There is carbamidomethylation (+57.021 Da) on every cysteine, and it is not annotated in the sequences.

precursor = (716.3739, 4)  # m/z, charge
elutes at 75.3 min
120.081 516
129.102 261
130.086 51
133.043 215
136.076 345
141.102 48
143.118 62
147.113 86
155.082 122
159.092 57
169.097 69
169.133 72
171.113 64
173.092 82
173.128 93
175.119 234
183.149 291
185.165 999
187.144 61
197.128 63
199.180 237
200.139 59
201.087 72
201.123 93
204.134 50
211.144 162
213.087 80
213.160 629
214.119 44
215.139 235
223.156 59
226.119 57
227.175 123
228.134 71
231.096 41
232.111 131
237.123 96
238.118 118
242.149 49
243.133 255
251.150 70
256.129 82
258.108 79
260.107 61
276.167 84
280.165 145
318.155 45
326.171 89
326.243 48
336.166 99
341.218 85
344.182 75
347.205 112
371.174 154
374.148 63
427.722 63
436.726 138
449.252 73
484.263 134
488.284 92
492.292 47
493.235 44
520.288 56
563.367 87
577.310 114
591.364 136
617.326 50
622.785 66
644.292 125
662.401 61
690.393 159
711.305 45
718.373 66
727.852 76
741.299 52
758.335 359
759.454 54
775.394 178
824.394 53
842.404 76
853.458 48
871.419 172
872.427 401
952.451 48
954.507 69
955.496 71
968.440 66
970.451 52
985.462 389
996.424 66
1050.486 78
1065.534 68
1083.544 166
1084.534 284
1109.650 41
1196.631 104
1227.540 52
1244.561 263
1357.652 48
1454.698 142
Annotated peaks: {"133.043": "imm. C(cam)", "136.076": "imm. Y", "175.119": "y1", "185.165": "a2", "213.160": "b2", "242.149": "internal IAG", "276.167": "y2", "318.155": "internal PTH-H2O", "326.171": "internal IET-H2O", "326.243": "b3", "336.166": "internal PTH", "344.182": "internal IET", "347.205": "y3", "371.174": "internal PIC", "374.148": "internal CVN", "449.252": "internal PTHI", "484.263": "y4", "493.235": "y8(2+)", "520.288": "internal PTHIA", "577.310": "internal PTHIAG", "622.785": "y10(2+)", "644.292": "y5", "727.852": "y12(2+)", "758.335": "y6", "775.394": "y13-H2O(2+)", "871.419": "y7", "968.440": "y8-NH3", "985.462": "y8", "1084.534": "y9", "1227.540": "y10-NH3", "1244.561": "y10", "1357.652": "y11", "1454.698": "y12"}
Proposed sequence: VLIETYPTHIAGLPICVNINCHATR
Estimated confidence: confident, 99%
Mods: only the fixed ones
Calculated mass: 2861.4680 Da
Precursor error: -0.5 ppm
Protein: Hydro-lyase, tartrate/fumarate family, alpha subunit (TDE_1520, Q73MI8)
Location: 251-275
Protein's organism: Treponema denticola
Measured neutral mass: 2861.466 Da
Stretches of unproven order: V1-L2, E4-L13

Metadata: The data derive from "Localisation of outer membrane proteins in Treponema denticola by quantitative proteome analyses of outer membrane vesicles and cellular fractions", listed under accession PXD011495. Organism(s): Treponema denticola ATCC 35405. The sample: strain: ATCC 35405. Cleavage enzyme: trypsin. MS instrument: Q Exactive.